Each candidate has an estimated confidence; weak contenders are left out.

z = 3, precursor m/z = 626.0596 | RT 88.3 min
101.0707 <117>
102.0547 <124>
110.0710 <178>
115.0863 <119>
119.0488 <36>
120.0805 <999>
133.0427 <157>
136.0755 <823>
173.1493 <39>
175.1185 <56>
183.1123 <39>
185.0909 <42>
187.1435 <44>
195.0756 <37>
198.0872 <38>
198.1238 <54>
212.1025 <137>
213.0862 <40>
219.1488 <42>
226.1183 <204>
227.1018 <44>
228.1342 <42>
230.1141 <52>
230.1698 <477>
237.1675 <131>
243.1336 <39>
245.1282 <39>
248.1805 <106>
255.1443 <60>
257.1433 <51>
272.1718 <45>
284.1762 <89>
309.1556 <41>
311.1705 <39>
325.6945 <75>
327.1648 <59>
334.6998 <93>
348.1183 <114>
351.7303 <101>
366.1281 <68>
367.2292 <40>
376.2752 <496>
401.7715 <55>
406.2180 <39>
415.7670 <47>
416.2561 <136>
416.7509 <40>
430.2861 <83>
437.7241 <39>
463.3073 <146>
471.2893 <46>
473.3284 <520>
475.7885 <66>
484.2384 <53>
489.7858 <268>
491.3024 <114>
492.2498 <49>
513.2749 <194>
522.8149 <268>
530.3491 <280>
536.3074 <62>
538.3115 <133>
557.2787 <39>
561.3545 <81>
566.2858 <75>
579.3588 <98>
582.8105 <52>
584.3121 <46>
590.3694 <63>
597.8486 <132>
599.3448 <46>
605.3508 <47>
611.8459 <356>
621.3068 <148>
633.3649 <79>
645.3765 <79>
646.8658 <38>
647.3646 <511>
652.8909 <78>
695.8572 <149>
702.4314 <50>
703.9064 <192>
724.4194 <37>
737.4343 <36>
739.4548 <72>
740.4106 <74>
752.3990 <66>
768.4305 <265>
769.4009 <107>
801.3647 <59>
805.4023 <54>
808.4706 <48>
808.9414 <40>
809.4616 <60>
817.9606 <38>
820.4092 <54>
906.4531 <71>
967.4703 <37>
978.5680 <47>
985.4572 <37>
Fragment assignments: 120.0805 imm(F); 473.3284 y2; 376.2752 y1; 230.1698 cleaved tag; 522.8149 b5++; 237.1675 y2++; 579.3588 b6++; 645.3765 y9++; 652.8909 b7++; 702.4314 b8++; 415.7670 b3++
Putative peptide: [TMT6plex]-K[TMT6plex]GWVDLFVPK[TMT6plex] (high)
Elemental formula: C83[13C]12H149N16[15N]3O19; Theoretical neutral mass: 1875.1591 Da; Explained intensity: 27%; Cleavages seen: 7 of 9; Protein: Thyroxine-binding globulin (SERPINA7, Q9TT36); Taxon: Bos taurus; Residues the ladder does not order: G2-W3, V4-D5
Apparently also in the isolation window: [TMT6plex]-FDEFFSAGC[Carbamidomethyl]APGSPR [z=3] - 175.1185 y1; 272.1718 y2; 513.2749 y5; 584.3121 y6; 621.3068 b3; 801.3647 y8

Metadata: The biological material was derived from Bos taurus. The study asked whether the serum proteome of dairy cows reveals biomarkers of retained placenta. Serum collected 12-24 h after calving from 9 cows with retained placenta and 6 with physiologic puerperium was compared by TMT-labelled LC-MS/MS, with each run holding five samples plus a pooled internal standard. Conditions of this sample: material: serum; time: 12-24 h after calving; mixed groups: retained placenta and physiologic puerperium samples plus pooled internal standard. Protease for the digest: trypsin. Acquisition was done on Q Exactive.